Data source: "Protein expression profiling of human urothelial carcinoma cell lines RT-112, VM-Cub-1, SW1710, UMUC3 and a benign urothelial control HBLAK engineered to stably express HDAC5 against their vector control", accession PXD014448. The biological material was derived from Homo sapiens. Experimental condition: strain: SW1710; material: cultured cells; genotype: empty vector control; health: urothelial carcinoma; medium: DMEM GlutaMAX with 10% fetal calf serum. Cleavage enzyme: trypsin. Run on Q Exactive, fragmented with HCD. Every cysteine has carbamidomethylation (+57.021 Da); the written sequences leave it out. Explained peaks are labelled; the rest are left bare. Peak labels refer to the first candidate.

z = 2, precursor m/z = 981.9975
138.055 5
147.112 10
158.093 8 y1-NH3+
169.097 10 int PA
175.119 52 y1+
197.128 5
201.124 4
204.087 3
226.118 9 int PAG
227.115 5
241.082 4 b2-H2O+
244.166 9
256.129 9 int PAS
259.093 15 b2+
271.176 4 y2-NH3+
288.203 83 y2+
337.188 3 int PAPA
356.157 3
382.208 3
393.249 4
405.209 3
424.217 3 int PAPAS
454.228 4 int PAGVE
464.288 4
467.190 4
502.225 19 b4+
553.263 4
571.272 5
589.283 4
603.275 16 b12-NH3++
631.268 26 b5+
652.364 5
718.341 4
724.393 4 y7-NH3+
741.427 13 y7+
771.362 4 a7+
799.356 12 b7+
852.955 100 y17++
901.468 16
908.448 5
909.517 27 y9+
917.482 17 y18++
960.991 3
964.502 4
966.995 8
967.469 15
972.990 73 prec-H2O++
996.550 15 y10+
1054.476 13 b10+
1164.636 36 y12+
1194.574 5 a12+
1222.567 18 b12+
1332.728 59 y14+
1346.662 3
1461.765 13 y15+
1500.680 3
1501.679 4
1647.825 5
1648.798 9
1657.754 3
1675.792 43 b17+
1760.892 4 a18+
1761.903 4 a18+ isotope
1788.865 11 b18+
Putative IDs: {"EESREPAPASPAPAGVEIR": 0.99}
Molecular formula: C83H135N25O30
Calculated monoisotopic mass: 1961.9807 Da
Intensity explained: 82%
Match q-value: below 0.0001
Protein's organism: Homo sapiens
Observed mass: 1961.980 Da